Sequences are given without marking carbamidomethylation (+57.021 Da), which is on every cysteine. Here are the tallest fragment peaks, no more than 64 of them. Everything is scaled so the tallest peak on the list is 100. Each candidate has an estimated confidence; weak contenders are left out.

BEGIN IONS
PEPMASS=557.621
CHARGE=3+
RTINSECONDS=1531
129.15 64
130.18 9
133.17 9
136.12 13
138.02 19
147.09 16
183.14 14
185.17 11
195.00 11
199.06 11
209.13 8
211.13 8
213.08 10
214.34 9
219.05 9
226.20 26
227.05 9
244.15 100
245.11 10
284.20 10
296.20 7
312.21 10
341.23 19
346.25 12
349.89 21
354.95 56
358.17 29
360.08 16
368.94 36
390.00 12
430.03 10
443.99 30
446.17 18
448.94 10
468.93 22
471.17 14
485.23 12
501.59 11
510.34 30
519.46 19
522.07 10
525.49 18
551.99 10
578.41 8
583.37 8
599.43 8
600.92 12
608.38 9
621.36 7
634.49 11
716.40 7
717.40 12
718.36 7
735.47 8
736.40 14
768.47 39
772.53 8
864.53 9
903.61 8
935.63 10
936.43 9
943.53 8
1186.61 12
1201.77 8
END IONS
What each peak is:
129.15	y1-H2O
136.12	Y immonium
147.09	y1
244.15	y2 or b2
358.17	y3
368.94	b7^2+
468.93	b9^2+
485.23	b4
510.34	b10-H2O^2+
519.46	b10^2+
599.43	b6
600.92	b11^2+
634.49	y5
717.40	y6-H2O
735.47	y6
736.40	b7
864.53	y7
1186.61	y11
Match: KDQIGGHAETYINPK
Assignment confidence: 99%
Alternatives: none
Modified residues: none; Chemical formula: C73H115N21O24; Bond coverage: 9 of 14; Neutral mass: 1669.841 Da

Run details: The sample was prepared from Fusarium oxysporum f. sp. lycopersici 4287. Proteins were proteolysed with trypsin. The instrument in this experiment was LTQ Orbitrap Elite. Fragment m/z values are accurate only to about 0.5.